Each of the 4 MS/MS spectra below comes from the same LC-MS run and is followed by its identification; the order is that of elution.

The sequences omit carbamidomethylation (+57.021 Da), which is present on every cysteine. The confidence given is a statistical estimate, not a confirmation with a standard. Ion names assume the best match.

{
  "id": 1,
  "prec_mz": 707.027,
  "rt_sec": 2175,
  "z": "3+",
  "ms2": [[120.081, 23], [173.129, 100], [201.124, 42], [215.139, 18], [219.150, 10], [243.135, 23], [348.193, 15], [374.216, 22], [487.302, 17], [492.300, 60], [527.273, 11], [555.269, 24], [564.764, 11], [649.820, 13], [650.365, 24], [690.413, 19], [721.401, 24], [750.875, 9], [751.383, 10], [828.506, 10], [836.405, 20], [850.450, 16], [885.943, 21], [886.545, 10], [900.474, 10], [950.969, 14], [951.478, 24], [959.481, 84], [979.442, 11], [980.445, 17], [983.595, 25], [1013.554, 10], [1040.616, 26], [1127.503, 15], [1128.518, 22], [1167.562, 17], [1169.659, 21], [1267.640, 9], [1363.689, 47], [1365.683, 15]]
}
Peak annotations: y_3 = 374.216; y_4 = 487.302; y_5 = 650.365; y_6 = 721.401; y_7 = 850.450; y_8 = 951.478; y_12 = 1363.689; y_13++ = 750.875; y_15++ = 836.405; y_16++ = 885.943; y_17++ = 959.481; b_2 = 201.124; b_3 = 348.193; y_17-NH3++ = 950.969; a_2 = 173.129; imm F = 120.081; y_13++ isotope = 751.383
Proposed peptide: TVFVGNHPVSETEAYIAQR at M+1, probability 90%

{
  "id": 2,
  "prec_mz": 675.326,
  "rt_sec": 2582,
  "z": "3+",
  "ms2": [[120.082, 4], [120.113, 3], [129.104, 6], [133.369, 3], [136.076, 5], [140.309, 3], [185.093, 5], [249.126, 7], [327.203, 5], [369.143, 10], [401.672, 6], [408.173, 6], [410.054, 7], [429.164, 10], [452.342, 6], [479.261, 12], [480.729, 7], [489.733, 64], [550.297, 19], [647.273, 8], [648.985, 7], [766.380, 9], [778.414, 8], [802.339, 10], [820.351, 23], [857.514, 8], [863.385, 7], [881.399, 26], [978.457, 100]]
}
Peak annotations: y_4 = 479.261; y_5 = 550.297; y_7 = 766.380; y_8 = 881.399; y_9 = 978.457; y_9++ = 489.733; b_7 = 820.351; y_1-H2O = 129.104; y_8-H2O = 863.385; y_9-H2O++ = 480.729; b_3-NH3 = 369.143; b_7-H2O = 802.339; internal-PDSE = 429.164; internal-PDSEAF = 647.273; imm F = 120.082
Proposed peptide: QQEFADTLLPDSEAFQGK, probability 90%

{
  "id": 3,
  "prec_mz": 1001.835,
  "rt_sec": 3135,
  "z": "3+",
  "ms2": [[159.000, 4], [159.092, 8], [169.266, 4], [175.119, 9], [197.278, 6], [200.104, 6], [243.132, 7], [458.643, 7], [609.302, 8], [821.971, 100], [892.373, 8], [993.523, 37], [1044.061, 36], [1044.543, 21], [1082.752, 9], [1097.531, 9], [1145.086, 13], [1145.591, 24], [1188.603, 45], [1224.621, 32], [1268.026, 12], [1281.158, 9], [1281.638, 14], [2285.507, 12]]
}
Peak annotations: y_1 = 175.119; y_14++ = 821.971; y_17++ = 993.523; y_18++ = 1044.061; y_20++ = 1145.086; y_21++ = 1188.603; y_23++ = 1281.158; b_2 = 243.132; b_6-H2O = 609.302; internal-AQ = 200.104; y_20++ isotope = 1145.591
Proposed peptide: ELAQNASSDTPMDPVTFIQTLPSDLRR at M+1, probability 90%

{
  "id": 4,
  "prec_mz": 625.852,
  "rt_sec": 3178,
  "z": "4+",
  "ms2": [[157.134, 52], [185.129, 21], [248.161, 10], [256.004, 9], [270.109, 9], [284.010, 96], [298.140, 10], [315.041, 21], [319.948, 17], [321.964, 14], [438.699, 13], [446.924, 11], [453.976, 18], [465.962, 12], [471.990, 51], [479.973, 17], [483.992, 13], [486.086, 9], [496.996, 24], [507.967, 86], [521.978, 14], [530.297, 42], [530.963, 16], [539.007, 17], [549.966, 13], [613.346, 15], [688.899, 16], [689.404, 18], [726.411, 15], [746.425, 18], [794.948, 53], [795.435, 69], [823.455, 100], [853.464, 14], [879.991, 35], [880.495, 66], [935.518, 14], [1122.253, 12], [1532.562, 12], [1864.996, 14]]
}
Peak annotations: y_2 = 248.161; y_6 = 726.411; y_12++ = 688.899; y_13++ = 746.425; y_14++ = 794.948; y_14+++ = 530.297; y_15++ = 823.455; y_16++ = 879.991; b_2 = 185.129; b_6 = 613.346; b_18-NH3++ = 935.518; a_2 = 157.134; internal-GPD = 270.109; y_12++ isotope = 689.404; y_16++ isotope = 880.495
Proposed peptide: ALLDSLQLGPDSLTVHLIHEVTK at M+1, probability 90%

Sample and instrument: The sample was prepared from Homo sapiens. Digestion of the proteins employed trypsin. Fragmentation by HCD.